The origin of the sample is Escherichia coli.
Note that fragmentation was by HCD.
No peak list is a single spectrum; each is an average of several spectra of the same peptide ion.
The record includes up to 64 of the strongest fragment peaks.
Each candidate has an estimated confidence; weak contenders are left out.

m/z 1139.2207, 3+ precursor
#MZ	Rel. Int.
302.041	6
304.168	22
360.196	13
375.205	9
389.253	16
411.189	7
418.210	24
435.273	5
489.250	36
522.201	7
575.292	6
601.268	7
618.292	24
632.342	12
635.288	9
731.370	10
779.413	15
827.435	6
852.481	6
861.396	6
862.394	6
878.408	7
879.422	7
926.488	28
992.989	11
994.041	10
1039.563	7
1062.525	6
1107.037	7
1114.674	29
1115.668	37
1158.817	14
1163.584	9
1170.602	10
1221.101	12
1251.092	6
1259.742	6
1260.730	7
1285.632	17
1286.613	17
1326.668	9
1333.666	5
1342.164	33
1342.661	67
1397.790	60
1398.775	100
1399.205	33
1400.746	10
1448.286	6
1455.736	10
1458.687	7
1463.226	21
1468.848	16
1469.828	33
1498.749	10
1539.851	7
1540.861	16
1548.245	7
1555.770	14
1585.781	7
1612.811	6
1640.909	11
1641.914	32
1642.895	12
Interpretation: F[Nitro]LNAEIIEDILDRTAAQDGDMIFFGADNKK
Probability correct: 99%
Formula: C149H231N39O51S
Species: Escherichia coli
Residues the ladder does not order: F1-L2, E5-I6, I7-E8, L11-D12, R13-D18, G25-D27, N28-K30
Assigned peaks:
ion	m/z
y12	1342.661
y24++	1342.164
y8	926.488
y26++	1463.226
y11	1285.632
y3	389.253
y7	779.413
y28++	1555.770
y22++	1221.101
y6	632.342
y18++	992.989
y27++	1498.749
y10	1170.602
y21++	1163.584
y20++	1107.037
y9	1039.563
y24-NH3++	1333.666